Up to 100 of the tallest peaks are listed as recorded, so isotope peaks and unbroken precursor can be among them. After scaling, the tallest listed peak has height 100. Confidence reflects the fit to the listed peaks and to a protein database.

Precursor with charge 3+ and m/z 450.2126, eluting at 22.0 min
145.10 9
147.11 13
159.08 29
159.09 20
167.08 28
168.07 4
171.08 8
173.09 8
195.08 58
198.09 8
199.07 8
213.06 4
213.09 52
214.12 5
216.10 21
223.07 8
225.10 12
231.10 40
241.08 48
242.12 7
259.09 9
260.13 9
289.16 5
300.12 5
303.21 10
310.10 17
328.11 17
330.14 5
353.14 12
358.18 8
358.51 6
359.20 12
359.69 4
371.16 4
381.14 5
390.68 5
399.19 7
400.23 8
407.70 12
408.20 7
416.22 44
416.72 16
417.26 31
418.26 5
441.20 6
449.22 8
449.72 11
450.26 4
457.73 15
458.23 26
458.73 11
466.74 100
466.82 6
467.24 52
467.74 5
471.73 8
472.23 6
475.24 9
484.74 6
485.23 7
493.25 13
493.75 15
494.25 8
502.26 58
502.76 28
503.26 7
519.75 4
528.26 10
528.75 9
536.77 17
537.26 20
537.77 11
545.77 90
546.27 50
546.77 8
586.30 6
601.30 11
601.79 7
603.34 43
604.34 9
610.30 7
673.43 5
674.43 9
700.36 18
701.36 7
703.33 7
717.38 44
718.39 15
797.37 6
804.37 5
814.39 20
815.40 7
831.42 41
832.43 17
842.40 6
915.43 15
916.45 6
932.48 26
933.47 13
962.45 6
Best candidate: EESATNNWNRK
Posterior probability: 0.99
Also possible: none
PTMs: none
Chemical formula: C55H85N19O21
Theoretical neutral mass: 1347.6167 Da
Precursor mass error: -0.6 ppm
Intensity explained: 74%
Backbone bonds with an ion: 10 of 10
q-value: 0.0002
Protein: Vitellogenin domain-containing protein (RvY_01091-1, A0A1D1UL60)
Species: Ramazzottius varieornatus
Observed mass: 1347.616 Da
Residues the ladder does not order: none
Marked peaks: 147.11 y1+, 303.21 y2+, 417.26 y3+, 603.34 y4+, 717.38 y5+, 359.20 y5++, 831.42 y6+, 416.22 y6++, 932.48 y7+, 466.74 y7++, 502.26 y8++, 545.77 y9++, 610.30 y10++, 259.09 b2+, 400.23 y3-NH3+, 586.30 y4-NH3+, 700.36 y5-NH3+, 814.39 y6-NH3+, 407.70 y6-NH3++, 457.73 y7-H2O++, 458.23 y7-NH3++, 493.25 y8-H2O++, 493.75 y8-NH3++, 536.77 y9-H2O++, 537.26 y9-NH3++, 601.30 y10-H2O++, 601.79 y10-NH3++, 241.08 b2-H2O+, 328.11 b3-H2O+, 231.10 a2+, 145.10 int. AT-CO, 159.08 int. SA, 173.09 int. AT, 198.09 int. TN-H2O, 216.10 int. TN, 242.12 int. SAT-H2O, 260.13 int. SAT, 330.14 int. TNN, 159.09 immonium W, 359.69 y5++ 13C, 408.20 y6-NH3++ 13C, 416.72 y6++ 13C, 418.26 y3+ 13C, 458.73 y7-NH3++ 13C, 467.24 y7++ 13C, 467.74 y7++ 13C2, 494.25 y8-NH3++ 13C, 502.76 y8++ 13C, 503.26 y8++ 13C2, 537.77 y9-NH3++ 13C, 546.27 y9++ 13C, 546.77 y9++ 13C2, 604.34 y4+ 13C, 701.36 y5-NH3+ 13C, 718.39 y5+ 13C, 815.40 y6-NH3+ 13C, 832.43 y6+ 13C, 933.47 y7+ 13C

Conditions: Species listed for the study: Ramazzottius varieornatus and Hypsibius exemplaris. Sample details: material: storage cells; treatment: starved 48 h. For digestion, trypsin was used. Spectra were recorded on Orbitrap Exploris 480 using HCD fragmentation.